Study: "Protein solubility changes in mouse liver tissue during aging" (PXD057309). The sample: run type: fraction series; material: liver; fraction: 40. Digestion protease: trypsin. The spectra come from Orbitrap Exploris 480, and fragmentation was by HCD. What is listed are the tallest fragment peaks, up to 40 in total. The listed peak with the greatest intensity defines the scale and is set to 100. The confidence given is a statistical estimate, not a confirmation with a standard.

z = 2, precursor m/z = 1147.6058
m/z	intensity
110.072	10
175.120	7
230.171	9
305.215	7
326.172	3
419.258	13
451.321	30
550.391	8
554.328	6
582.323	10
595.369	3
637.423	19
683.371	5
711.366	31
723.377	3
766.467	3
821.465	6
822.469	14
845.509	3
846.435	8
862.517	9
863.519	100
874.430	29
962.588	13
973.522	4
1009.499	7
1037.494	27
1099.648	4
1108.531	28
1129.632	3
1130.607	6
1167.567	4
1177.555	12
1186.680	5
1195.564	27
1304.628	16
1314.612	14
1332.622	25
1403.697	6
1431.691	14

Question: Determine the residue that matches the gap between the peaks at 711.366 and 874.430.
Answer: Spacing 163.064 -> tyrosine (Y), residue mass 163.063.

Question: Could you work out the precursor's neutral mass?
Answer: Computed: 2293.197 Da. Method: (m/z − 1.00728) × 2.

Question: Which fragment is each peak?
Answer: 451.321 (y1 +K[+304.2071]), 550.391 (y2 +V), 637.423 (y3 +S), 766.467 (y4 +E), 863.519 (y5 +P), 962.588 (y6 +V), 1099.648 (y7 +H), 1186.680 (y8 +S), 419.258 (b1 +[+304.2071]-N), 582.323 (b2 +Y), 711.366 (b3 +E), 874.430 (b4 +Y), 1037.494 (b5 +Y), 1108.531 (b6 +A), 1195.564 (b7 +S), 1332.622 (b8 +H), 1431.691 (b9 +V), 845.509 (y5-18), 1177.555 (b7-18), 1314.612 (b8-18), 554.328 (a2), 683.371 (a3), 846.435 (a4), 1009.499 (a5), 1167.567 (a7), 1304.628 (a8), 1403.697 (a9), 326.172 (int VPE), 110.072 (imm. H), 305.215 (tag ion)

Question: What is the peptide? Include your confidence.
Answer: {"[+304.2071]-NYEYYASHVPESVK[+304.2071]": "very strong, 99%"}

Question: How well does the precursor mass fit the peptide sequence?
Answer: Using the theoretical m/z of 1147.6011, one obtains an error of +4.1 ppm.

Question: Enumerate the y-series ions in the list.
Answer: y1, y2, y3, y4, y5, y6, y7 and y8.

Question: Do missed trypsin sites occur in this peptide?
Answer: None were missed.